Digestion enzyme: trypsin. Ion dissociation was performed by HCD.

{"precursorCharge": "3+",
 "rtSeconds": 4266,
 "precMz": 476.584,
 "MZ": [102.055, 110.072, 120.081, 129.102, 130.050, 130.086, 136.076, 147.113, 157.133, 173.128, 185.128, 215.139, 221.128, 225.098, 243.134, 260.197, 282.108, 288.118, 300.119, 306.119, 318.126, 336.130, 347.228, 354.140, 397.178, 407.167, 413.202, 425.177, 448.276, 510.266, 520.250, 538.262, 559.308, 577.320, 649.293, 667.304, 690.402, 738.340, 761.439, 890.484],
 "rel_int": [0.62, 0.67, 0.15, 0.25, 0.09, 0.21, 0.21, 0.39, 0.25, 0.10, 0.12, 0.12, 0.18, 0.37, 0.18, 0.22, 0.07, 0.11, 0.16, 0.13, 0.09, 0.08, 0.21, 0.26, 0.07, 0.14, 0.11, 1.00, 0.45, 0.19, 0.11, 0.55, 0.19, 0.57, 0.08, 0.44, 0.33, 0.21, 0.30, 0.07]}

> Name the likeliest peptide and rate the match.
HSEALEALETSIK
Estimated confidence: near certain

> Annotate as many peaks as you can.
102.055 [imm E]; 110.072 [imm H]; 129.102 [y_1-H2O]; 130.086 [y_1-NH3]; 147.113 [y_1]; 157.133 [internal-AL-CO]; 185.128 [internal-AL]; 215.139 [internal-LE-CO]; 225.098 [b_2]; 243.134 [internal-LE]; 260.197 [y_2]; 288.118 [internal-SEA]; 336.130 [b_3-H2O]; 347.228 [y_3]; 354.140 [b_3]; 407.167 [b_4-H2O]; 425.177 [b_4]; 448.276 [y_4]; 510.266 [a_5]; 520.250 [b_5-H2O]; 538.262 [b_5]; 559.308 [y_5-H2O]; 577.320 [y_5]; 649.293 [b_6-H2O]; 667.304 [b_6]; 690.402 [y_6]; 738.340 [b_7]; 761.439 [y_7]; 890.484 [y_8]

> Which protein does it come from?
FERM, ARHGEF and pleckstrin domain-containing protein 1 (Farp1, F8VPU2, Mus musculus), residues 647 to 659.

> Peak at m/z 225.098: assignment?
For m/z 225.098, the assignment is b_2: the first 2 residues (HS), charge 1+.

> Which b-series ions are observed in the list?
b2, b3, b4, b5, b6 and b7.